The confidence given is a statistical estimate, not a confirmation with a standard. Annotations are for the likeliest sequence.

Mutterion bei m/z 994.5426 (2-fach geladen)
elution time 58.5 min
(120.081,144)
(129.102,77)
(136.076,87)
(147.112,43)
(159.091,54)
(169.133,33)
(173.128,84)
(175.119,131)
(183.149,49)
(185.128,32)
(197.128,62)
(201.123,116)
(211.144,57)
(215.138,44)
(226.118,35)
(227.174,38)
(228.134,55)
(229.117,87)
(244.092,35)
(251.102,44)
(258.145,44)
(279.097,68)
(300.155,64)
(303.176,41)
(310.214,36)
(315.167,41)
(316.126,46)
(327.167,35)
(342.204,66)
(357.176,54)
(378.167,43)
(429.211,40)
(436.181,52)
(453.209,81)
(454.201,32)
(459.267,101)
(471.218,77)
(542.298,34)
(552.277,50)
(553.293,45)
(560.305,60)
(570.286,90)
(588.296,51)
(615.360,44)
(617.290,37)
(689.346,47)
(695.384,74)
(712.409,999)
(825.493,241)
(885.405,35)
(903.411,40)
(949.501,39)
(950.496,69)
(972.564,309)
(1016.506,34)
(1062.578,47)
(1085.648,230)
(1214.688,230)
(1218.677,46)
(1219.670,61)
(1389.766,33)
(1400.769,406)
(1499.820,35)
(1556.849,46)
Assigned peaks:
712.409,y8
1400.769,y13
972.564,y10
825.493,y9
1085.648,y11
1214.688,y12
120.081,immonium F
175.119,y1
201.123,b2
459.267,y5
570.286,b7-H2O
173.128,a2
471.218,b6-H2O
695.384,y8-NH3
560.305,a7
211.144,int IP
228.134,int VGA
159.091,immonium W
588.296,b7
183.149,int IP-CO
1556.849,y15
316.126,int WE
615.360,y7
258.145,b3
303.176,y3
903.411,b9
429.211,int WEL
327.167,b4-H2O
1499.820,y14
885.405,b9-H2O
1016.506,b10
Best hit: SLGSSGVWELFIPGVGVGAR - 90%
PTMs: none; Monoisotopic mass: 1987.0527 Da; Bond coverage: 14 of 19; Precursor neutral mass: 1987.071 Da; Order not fixed by the main ion series: S1-L2, G14-V15, G16-V17, G18-A19

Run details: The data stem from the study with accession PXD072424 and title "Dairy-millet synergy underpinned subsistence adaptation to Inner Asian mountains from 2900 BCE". Conditions of this sample: organism: Homo sapiens; material: dental calculus; extract: EDTA demineralization, FASP tryptic digest. The enzyme used for digestion was trypsin. The mass spectrometer was Q Exactive HF.